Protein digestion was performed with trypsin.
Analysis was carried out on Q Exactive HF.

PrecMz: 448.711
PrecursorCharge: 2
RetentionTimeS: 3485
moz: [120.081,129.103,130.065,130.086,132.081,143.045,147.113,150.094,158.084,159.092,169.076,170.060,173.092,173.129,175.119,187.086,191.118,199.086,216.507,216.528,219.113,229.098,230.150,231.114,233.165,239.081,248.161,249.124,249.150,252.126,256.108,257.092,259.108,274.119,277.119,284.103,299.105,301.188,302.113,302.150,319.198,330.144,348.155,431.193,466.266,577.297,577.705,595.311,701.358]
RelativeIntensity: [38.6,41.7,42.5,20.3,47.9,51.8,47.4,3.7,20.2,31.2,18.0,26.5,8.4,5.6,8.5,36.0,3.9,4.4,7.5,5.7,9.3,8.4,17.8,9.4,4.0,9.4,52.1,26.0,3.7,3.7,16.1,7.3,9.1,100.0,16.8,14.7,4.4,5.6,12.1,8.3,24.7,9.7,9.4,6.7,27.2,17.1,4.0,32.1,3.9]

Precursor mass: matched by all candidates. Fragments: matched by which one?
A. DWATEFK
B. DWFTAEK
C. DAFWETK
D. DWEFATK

Option D. In terms of matched b and y ions, the counts are 3 for A, 3 for B, 2 for C and 6 for D.

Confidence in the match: 0.99
Peak labels: 147.113 y1, 248.161 y2, 319.198 y3, 466.266 y4, 595.311 y5, 302.113 b2, 129.103 y1-H2O, 130.086 y1-NH3, 230.150 y2-H2O, 301.188 y3-H2O, 577.297 y5-H2O, 284.103 b2-H2O, 274.119 a2, 173.092 internal AT, 191.118 internal FA-CO, 219.113 internal FA, 249.124 internal EF-CO, 259.108 internal EF-H2O, 277.119 internal EF, 330.144 internal EFA-H2O, 348.155 internal EFA, 120.081 immonium F, 159.092 immonium W